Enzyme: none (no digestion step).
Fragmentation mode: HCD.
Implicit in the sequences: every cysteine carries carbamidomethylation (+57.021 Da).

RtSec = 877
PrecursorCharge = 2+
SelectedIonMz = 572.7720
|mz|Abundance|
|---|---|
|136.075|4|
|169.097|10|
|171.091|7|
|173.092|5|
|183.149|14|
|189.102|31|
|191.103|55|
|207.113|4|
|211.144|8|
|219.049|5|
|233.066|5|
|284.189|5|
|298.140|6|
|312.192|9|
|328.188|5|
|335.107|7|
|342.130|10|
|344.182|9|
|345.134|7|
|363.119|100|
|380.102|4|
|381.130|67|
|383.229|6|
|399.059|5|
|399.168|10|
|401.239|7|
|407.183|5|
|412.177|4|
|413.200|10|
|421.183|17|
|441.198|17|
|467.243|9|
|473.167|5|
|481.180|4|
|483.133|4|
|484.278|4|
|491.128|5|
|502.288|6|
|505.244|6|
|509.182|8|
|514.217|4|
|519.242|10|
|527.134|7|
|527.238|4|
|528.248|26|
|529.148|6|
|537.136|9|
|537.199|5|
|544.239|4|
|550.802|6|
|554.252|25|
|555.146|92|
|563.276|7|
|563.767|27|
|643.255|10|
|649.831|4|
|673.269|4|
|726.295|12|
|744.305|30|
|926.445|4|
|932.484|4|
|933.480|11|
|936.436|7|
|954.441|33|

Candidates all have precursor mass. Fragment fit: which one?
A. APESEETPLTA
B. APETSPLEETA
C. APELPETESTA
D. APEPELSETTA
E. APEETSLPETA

The peptide is APESEETPLTA (A).

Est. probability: 99%
Assignments:
mz,ion
191.103,y2
954.441,b9
744.305,b7
563.767,prec-H2O 2+
726.295,b7-H2O
169.097,b2
643.255,b6
312.192,int TPL
401.239,y4
936.436,b9-H2O
502.288,y5
383.229,y4-H2O
298.140,b3
173.092,y2-H2O
673.269,int PESEET
514.217,b5
484.278,y5-H2O
926.445,a9